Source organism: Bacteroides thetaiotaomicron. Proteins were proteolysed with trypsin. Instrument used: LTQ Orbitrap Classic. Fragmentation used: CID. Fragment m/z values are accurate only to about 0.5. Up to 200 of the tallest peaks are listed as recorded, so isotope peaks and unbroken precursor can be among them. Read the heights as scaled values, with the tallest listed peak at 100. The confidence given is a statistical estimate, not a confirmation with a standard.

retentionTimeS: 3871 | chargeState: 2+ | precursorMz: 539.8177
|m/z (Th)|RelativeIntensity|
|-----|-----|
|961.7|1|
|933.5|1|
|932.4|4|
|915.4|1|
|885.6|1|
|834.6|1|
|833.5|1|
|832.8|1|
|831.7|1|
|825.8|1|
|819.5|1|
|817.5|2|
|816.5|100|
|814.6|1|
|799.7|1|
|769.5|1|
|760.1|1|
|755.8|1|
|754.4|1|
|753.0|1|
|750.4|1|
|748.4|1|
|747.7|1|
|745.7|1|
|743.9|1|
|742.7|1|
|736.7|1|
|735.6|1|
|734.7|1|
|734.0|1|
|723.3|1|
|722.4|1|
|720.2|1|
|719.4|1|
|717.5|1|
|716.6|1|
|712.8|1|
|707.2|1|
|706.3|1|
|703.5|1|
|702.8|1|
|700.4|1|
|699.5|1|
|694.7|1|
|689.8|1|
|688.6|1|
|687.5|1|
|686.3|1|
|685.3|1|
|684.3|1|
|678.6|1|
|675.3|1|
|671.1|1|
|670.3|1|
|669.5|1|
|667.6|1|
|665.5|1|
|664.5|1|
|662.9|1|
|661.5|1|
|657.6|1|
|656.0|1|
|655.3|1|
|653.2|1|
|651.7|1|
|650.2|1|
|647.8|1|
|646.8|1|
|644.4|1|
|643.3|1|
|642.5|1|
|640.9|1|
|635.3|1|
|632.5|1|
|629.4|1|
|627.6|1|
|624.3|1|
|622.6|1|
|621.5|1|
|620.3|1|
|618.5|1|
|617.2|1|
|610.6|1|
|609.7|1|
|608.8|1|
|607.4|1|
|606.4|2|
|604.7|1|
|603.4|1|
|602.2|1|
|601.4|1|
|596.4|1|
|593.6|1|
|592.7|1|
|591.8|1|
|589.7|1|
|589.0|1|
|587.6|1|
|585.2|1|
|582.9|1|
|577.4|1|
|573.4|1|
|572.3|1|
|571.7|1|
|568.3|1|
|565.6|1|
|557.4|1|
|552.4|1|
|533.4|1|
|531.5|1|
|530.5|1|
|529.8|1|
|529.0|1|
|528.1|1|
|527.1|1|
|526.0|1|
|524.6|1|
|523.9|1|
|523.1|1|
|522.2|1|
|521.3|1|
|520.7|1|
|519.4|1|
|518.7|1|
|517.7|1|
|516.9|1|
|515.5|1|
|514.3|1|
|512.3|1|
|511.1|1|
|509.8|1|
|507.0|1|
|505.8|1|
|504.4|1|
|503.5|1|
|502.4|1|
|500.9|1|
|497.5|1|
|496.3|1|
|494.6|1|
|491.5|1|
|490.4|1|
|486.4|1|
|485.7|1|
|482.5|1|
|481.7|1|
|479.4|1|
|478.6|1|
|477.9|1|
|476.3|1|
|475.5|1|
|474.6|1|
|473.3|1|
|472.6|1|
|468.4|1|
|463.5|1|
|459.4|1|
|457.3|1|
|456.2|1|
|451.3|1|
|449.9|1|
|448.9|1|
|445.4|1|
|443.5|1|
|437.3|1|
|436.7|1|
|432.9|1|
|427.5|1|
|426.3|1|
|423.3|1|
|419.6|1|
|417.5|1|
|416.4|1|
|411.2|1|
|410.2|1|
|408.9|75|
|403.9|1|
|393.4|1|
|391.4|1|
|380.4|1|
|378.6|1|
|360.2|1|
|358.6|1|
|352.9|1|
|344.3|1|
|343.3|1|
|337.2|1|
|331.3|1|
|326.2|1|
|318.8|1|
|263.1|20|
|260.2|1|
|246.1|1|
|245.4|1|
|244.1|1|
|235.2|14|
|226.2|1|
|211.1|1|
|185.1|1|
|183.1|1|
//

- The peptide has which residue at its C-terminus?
  Lysine, i.e. K.

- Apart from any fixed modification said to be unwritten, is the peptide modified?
  No, nothing to report.

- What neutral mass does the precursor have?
  1077.621 Da, which is the difference m/z − 1.00728 multiplied by 2.

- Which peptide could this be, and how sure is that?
  VYPIFQALK 0.99

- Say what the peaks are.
  816.5: y7
408.9: y7(2+)
263.1: b2
235.2: a2
932.4: b8
817.5: y7 13C
606.4: y5
933.5: b8 13C
607.4: y5 13C

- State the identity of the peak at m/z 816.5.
  Assignment for m/z 816.5: y7, i.e. the last 7 residues (PIFQALK), charge 1+.

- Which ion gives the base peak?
  m/z: 816.5 | Ion: y7 | Description: the last 7 residues (PIFQALK), charge 1+

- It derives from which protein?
  Translation initiation factor IF-3 (infC, Q8AAP1), residues 32 to 40.